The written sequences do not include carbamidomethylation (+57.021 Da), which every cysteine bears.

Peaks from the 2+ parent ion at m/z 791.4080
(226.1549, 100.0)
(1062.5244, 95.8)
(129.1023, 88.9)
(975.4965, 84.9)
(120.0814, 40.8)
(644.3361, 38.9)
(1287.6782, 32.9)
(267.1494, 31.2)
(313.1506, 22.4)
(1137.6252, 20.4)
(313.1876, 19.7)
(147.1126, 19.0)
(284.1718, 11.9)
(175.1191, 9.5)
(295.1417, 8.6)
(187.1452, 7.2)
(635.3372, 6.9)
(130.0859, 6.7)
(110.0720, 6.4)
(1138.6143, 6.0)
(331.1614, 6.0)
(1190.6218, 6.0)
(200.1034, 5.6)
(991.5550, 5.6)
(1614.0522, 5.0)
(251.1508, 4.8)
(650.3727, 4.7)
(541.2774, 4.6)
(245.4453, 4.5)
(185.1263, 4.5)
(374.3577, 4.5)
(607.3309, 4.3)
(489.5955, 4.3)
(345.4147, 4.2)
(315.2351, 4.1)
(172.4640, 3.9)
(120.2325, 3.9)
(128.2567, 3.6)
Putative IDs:
- FFPKSPSTALEAMR	90%
Matched intensity: 65% | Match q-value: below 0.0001 | Species: Nitrososphaera viennensis | Measured neutral mass: 1580.801 Da | Residues whose order the peaks leave open: P6-M13
Fragment assignments: 120.08 imm(F) | 175.12 y1 | 226.15 int(PK) | 267.15 a2 | 295.14 b2 | 313.19 int(PKS) | 607.33 b5 | 635.34 y12-H2O^2 | 644.34 y12^2 | 975.50 y9 | 1062.52 y10 | 1190.62 y11 | 1287.68 y12

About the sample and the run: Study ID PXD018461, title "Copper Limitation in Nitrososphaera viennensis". Sample species: Nitrososphaera viennensis EN76. Sample conditions: strain: EN76; material: cells; treatment: copper limitation (TETA chelator); time: 13 days; extract: TRIzol protein extract. The sample was digested using trypsin. Mass spectrometer used: Q Exactive Plus. These are deconvoluted peaks, so an ion of higher charge, the precursor included, can appear at its 1+ m/z.